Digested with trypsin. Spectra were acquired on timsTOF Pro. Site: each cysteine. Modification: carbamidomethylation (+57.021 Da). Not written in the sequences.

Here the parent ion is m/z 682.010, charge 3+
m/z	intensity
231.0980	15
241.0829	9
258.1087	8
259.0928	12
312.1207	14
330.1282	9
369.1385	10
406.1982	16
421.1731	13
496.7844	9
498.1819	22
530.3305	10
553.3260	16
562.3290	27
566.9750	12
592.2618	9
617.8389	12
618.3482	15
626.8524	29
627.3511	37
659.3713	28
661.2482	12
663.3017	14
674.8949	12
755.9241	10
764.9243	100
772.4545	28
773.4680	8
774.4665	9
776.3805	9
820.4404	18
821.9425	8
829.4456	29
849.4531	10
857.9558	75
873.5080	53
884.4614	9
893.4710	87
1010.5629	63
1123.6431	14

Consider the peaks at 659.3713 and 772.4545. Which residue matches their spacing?
Here the gap is 113.0832, a match for leucine or isoleucine (L/I) with its residue mass of 113.0841.

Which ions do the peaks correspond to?
530.3305 is y4 | 659.3713 is y5 | 772.4545 is y6 | 873.5080 is y7 | 1010.5629 is y8 | 1123.6431 is y9 | 562.3290 is y9++ | 626.8524 is y10++ | 764.9243 is y12++ | 829.4456 is y13++ | 857.9558 is y14++ | 893.4710 is y15++ | 259.0928 is b2 | 330.1282 is b3 | 496.7844 is y8-H2O++ | 553.3260 is y9-H2O++ | 617.8389 is y10-H2O++ | 755.9241 is y12-H2O++ | 820.4404 is y13-H2O++ | 849.4531 is y14-NH3++ | 884.4614 is y15-H2O++ | 241.0829 is b2-H2O | 312.1207 is b3-H2O | 369.1385 is b4-H2O | 498.1819 is b5-H2O | 661.2482 is b6-H2O | 231.0980 is a2 | 258.1087 is int. EAG | 406.1982 is int. EYL | 421.1731 is int. AGEY | 627.3511 is y10++ isotope

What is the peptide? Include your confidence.
EEAGEYLEIHTLEEIIR (secure)

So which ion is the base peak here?
Ion y12++ is the peak at m/z 764.9243: the last 12 residues (YLEIHTLEEIIR), charge 2+.

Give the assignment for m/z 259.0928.
m/z 259.0928, ion b2, the first 2 residues (EE), charge 1+.